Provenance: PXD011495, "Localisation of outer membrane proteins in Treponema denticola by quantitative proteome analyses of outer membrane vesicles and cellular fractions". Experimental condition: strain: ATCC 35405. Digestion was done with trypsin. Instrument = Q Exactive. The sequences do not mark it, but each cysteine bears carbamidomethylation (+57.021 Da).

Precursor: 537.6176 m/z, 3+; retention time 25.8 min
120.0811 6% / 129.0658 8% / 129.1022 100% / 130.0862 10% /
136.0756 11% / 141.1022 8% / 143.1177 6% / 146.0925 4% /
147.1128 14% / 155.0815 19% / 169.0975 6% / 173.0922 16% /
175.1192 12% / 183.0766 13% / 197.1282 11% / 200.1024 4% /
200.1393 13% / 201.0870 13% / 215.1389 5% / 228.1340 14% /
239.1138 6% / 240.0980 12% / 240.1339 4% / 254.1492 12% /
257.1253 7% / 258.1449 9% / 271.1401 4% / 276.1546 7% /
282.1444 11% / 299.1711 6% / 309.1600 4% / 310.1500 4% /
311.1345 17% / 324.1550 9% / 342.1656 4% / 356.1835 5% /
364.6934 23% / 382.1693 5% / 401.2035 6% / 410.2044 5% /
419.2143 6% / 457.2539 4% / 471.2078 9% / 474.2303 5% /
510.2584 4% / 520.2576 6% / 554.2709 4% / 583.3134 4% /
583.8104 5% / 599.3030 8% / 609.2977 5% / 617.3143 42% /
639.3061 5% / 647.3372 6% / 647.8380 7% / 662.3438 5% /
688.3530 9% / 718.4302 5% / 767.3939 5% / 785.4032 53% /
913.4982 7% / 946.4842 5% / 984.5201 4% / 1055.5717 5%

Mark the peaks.
147.11 y1, 276.15 y2, 419.21 y3, 520.26 y4, 617.31 y5, 309.16 y5(2+), 688.35 y6, 785.40 y7, 913.50 y8, 457.25 y8(2+), 1055.57 y10, 201.09 b2, 129.10 y1-H2O, 130.09 y1-NH3, 258.14 y2-H2O, 401.20 y3-H2O, 599.30 y5-H2O, 767.39 y7-H2O, 583.31 y11-H2O(2+), 583.81 y11-NH3(2+), 647.34 y12-H2O(2+), 647.84 y12-NH3(2+), 183.08 b2-H2O, 282.14 b3-H2O, 410.20 b4-H2O, 609.30 b6-H2O, 173.09 a2, 141.10 int PA-CO, 169.10 int PA, 200.10 int QA, 200.14 int AK, 228.13 int VQ, 257.13 int QQ, 271.14 int QAA, 299.17 int AVQ, 324.16 int PTE[Methyl]-H2O, 342.17 int PTE[Methyl], 471.21 int PTE[Methyl]E, 510.26 int PAPTE[Methyl]

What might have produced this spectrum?
#1 EAVQQAAKPAPTE[Methyl]EK, 90%

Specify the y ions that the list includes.
y1, y2, y3, y4, y5, y6, y7, y8 and y10.

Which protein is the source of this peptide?
Pathogen-specific surface antigen, putative (TDE_1511, Q73MJ7), residues 25 to 39.

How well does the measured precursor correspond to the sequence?
Calc. m/z 537.6177, error -0.1 ppm.